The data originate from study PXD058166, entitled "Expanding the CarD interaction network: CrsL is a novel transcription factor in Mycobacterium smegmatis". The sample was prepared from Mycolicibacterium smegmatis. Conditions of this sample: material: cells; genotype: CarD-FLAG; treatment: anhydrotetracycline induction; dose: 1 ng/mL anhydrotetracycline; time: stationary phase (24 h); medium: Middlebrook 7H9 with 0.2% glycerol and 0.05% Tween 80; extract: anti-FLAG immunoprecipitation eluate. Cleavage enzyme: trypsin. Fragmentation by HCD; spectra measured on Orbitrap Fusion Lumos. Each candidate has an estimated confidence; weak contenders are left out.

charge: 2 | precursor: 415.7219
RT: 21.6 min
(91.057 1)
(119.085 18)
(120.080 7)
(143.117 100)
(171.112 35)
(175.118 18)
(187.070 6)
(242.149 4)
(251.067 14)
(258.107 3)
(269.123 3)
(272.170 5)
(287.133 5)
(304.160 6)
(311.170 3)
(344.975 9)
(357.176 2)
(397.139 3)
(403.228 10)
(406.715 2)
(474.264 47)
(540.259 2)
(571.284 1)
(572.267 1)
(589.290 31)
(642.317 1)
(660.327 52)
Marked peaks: 175.118 y1+ +R; 304.160 y2+ +E; 403.228 y3+ +V; 474.264 y4+ +A; 589.290 y5+ +D; 660.327 y6+ +A; 171.112 b2+ +GL; 242.149 b3+ +A; 357.176 b4+ +D; 287.133 y2-NH3+; 571.284 y5-H2O+; 572.267 y5-NH3+; 642.317 y6-H2O+; 143.117 a2+; 406.715 precursor-H2O++; 187.070 internal AD; 258.107 internal ADA
Best candidate: GLADAVER (confidence 0.99)
Precursor error: -0.2 ppm
Explained intensity: 84%
Cleavages seen: 6 of 7
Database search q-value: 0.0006
Observed mass: 829.429 Da